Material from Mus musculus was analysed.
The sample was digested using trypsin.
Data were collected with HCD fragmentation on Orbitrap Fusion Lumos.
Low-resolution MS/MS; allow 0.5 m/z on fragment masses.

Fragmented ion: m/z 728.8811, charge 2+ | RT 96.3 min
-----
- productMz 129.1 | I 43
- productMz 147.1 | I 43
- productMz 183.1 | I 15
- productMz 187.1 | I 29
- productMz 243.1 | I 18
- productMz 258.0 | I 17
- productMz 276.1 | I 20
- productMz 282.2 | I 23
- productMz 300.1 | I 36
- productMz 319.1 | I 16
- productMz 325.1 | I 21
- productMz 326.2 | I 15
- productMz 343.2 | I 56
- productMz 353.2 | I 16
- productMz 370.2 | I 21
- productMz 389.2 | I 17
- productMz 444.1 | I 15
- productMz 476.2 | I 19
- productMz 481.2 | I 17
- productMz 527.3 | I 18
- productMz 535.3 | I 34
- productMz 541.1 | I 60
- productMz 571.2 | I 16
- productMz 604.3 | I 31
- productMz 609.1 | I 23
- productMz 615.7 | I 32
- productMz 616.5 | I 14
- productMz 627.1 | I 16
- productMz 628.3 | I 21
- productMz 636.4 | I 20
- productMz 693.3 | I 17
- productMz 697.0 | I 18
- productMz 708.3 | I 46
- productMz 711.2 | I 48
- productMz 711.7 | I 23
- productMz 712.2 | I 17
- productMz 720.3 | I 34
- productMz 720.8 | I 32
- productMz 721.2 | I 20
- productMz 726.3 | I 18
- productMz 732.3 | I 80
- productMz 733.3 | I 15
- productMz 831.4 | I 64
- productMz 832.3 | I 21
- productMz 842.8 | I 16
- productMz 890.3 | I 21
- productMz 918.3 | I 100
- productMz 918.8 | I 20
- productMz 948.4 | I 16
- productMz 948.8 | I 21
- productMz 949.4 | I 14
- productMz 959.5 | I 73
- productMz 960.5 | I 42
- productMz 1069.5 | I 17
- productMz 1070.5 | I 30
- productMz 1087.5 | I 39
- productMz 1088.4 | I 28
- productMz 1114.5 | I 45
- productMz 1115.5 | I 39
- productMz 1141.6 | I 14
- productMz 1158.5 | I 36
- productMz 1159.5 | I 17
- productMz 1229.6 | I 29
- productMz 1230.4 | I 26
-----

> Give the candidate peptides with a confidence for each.
KVDPDAALEELEK
ID confidence: 99%

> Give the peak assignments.
147.1 -> y(1), 276.1 -> y(2), 389.2 -> y(3), 831.4 -> y(7), 1114.5 -> y(10), 1229.6 -> y(11), 615.7 -> y(11)(2+), 343.2 -> b(3), 129.1 -> y(1)-H2O, 258.0 -> y(2)-H2O, 325.1 -> b(3)-H2O, 527.3 -> a(5), 720.3 -> prec-H2O(2+), 832.3 -> y(7) iso1, 1115.5 -> y(10) iso1

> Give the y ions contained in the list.
y1, y2, y3, y7, y10 and y11.

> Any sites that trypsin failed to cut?
Count: 1. Location: after K1.